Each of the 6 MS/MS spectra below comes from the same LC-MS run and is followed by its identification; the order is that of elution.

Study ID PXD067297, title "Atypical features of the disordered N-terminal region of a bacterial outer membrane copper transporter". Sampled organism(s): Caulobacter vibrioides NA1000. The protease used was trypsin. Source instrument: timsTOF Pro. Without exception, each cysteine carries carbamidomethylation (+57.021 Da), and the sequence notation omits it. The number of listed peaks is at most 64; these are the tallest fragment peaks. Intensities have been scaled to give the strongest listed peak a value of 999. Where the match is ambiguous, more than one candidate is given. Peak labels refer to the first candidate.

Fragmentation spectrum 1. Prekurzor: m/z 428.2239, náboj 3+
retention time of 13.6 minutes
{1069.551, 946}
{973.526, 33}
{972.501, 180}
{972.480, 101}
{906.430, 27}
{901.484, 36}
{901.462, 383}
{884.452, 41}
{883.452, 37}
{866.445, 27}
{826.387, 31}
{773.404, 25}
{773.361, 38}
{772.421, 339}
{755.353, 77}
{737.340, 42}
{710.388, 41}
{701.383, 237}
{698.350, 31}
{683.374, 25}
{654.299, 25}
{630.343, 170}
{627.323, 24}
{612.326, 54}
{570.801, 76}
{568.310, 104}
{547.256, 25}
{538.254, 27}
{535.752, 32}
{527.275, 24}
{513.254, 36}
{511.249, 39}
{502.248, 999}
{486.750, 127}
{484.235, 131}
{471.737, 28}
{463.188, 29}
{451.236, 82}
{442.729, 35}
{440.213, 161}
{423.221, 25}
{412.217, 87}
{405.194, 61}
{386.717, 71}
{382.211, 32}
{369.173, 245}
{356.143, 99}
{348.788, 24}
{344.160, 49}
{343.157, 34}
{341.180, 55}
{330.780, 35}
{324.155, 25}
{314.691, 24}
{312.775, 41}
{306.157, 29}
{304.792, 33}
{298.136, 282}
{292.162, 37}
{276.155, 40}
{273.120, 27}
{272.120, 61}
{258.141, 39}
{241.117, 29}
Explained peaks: 382.21: b5, 386.72: y6^2, 442.73: y7-17^2, 451.24: y7^2, 486.75: y8^2, 511.25: b6, 570.80: y10^2, 772.42: y6, 883.45: y7-18, 884.45: y7-17, 901.46: y7, 972.50: y8, 1069.55: y9
Best hit: AAAPAERGPTWR
Confidence: 0.85
Close rivals: none of these (confidence 0.15)
Precursor mass error: -6.2 ppm
Species: Caulobacter vibrioides
Residues the ladder does not order: R7-R12

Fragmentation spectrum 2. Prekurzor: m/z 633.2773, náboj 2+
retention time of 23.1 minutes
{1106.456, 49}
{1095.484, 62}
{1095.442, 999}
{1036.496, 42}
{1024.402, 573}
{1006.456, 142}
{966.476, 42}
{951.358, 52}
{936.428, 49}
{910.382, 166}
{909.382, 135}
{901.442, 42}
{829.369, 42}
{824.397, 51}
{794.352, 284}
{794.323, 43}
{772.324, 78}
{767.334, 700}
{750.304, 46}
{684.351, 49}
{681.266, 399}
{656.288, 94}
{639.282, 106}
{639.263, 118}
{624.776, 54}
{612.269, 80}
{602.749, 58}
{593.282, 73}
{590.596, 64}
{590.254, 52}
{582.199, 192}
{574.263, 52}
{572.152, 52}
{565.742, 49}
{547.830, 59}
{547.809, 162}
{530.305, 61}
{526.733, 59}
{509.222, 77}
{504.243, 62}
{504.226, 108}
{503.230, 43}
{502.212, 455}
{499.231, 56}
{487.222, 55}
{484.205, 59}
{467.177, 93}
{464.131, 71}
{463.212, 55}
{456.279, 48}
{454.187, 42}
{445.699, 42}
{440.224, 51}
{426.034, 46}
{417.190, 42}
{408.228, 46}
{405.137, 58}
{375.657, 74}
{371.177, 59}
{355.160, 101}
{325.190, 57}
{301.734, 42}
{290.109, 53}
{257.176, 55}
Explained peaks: 454.19: b5-18, 467.18: y3, 582.20: y4, 681.27: y5, 684.35: b7, 794.35: y6, 909.38: y7, 1024.40: y8, 1095.44: y9
Best hit: AVADDIVDCCK
Confidence: 0.99
Precursor mass error: -2.2 ppm
Species: Caulobacter vibrioides
Residues the ladder does not order: A1-V2, C9-K11

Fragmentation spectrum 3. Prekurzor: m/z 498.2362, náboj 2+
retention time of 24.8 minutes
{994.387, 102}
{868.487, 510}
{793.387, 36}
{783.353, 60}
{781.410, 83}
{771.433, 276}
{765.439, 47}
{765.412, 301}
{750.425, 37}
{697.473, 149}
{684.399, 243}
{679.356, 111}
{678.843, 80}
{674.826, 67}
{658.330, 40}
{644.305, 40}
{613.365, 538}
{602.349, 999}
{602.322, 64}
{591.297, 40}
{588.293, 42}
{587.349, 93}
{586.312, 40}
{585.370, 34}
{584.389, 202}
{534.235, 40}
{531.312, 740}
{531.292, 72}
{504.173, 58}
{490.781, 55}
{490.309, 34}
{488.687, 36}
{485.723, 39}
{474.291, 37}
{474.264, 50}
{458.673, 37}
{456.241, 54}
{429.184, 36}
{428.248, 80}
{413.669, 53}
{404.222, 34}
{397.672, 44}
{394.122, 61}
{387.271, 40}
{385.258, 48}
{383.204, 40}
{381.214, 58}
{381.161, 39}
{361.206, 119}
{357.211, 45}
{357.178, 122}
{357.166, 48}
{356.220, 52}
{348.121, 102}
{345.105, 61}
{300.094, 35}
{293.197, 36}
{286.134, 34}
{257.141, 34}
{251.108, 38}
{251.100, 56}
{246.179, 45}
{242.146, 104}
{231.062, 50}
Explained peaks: 231.06: b2, 246.18: y2, 357.18: internal-AGLD, 361.21: y3, 383.20: y7^2, 394.12: b3, 474.29: y4, 504.17: b5-18, 531.31: y5, 602.35: y6, 765.41: y7
Best hit: DDYAGLDVK
Confidence: 0.99
Precursor mass error: -2.9 ppm
Species: Caulobacter vibrioides
Residues the ladder does not order: V8-K9

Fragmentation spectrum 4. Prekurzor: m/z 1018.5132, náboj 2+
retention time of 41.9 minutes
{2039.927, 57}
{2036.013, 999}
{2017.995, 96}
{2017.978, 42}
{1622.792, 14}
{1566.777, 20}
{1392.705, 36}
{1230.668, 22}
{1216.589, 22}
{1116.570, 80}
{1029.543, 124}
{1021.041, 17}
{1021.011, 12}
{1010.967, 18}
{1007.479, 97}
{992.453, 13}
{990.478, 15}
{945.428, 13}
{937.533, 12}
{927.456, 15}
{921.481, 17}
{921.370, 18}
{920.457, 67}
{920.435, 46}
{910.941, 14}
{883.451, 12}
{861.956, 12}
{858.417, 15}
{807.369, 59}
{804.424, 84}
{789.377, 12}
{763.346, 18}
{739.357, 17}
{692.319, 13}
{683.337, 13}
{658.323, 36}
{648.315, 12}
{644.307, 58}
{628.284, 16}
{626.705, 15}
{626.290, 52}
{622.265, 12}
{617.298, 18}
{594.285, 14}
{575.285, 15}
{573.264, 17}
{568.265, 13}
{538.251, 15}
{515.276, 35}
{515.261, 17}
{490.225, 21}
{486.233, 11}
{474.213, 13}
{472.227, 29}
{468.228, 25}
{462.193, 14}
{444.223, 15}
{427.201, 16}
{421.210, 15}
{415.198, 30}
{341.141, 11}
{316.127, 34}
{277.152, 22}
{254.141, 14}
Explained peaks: 316.13: b3, 415.20: b4, 472.23: b5, 515.28: y10^2, 573.26: b6, 626.29: b7-18, 644.31: b7, 804.42: y8, 807.37: b8, 920.46: b9, 1007.48: b10, 1029.54: y10, 1116.57: y11, 1392.71: y13, 2036.01: precursor
Best hit: SPMVGTAYLSPQPGADAFVK
Confidence: 0.90
Precursor mass error: +1.7 ppm
Species: Caulobacter vibrioides
Residues the ladder does not order: S1-M3, P11-Q12, P13-K20

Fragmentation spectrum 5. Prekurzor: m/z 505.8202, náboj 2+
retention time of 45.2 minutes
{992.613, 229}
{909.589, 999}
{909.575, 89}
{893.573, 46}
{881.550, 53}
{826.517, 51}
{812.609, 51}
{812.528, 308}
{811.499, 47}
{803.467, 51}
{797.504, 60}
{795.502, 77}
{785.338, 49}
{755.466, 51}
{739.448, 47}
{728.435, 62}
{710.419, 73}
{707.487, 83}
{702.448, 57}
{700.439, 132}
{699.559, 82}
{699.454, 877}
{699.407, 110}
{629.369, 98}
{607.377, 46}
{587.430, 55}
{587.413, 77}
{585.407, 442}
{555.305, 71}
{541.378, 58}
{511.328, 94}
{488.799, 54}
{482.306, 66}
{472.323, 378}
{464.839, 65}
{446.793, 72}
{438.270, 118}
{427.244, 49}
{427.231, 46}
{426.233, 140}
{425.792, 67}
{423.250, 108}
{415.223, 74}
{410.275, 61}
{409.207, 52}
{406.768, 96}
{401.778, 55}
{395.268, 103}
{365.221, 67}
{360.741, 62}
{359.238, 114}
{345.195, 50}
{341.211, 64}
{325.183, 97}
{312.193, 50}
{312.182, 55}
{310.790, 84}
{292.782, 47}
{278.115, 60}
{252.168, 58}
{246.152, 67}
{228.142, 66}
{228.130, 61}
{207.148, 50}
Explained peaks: 246.15: y2, 312.19: b3, 359.24: y3, 406.77: y7^2, 409.21: b4-17, 426.23: b4, 438.27: internal-PLNL, 446.79: y8-17^2, 472.32: y4, 585.41: y5, 699.45: y6, 795.50: y7-17, 812.53: y7, 909.59: y8
Best hit: TPLNLLLAR
Confidence: 0.99
Precursor mass error: -2.5 ppm
Species: Caulobacter vibrioides
Residues the ladder does not order: A8-R9

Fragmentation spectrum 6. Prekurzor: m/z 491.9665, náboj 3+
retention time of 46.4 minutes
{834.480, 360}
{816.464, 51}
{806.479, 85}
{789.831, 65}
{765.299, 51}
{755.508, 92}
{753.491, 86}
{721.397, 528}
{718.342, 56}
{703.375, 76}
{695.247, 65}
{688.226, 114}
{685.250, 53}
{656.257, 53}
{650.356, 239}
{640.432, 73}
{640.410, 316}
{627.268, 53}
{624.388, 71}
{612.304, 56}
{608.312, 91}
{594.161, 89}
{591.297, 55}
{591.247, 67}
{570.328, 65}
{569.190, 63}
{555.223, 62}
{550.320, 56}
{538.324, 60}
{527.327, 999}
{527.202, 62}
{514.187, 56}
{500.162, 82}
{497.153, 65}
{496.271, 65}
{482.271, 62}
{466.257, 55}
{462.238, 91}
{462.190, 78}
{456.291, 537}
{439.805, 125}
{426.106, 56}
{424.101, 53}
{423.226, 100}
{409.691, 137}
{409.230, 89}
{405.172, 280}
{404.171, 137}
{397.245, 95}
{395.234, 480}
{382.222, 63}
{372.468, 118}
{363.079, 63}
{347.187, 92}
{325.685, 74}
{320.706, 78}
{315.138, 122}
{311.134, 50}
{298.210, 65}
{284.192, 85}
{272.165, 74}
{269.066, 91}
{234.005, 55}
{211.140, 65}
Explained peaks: 272.17: y2, 298.21: internal-LAL, 320.71: y6^2, 325.69: b6^2, 409.23: b8-17^2, 423.23: b4, 456.29: y4, 527.33: y5, 640.41: y6, 650.36: b6, 703.38: b7-18, 721.40: b7, 753.49: y7, 806.48: a8, 816.46: b8-18, 834.48: b8
Best hit: TLAHNLALIAALPR
Confidence: 0.90
Precursor mass error: -3.4 ppm
Species: Caulobacter vibrioides
Residues the ladder does not order: T1-H4, N5-L6, A11-L12, P13-R14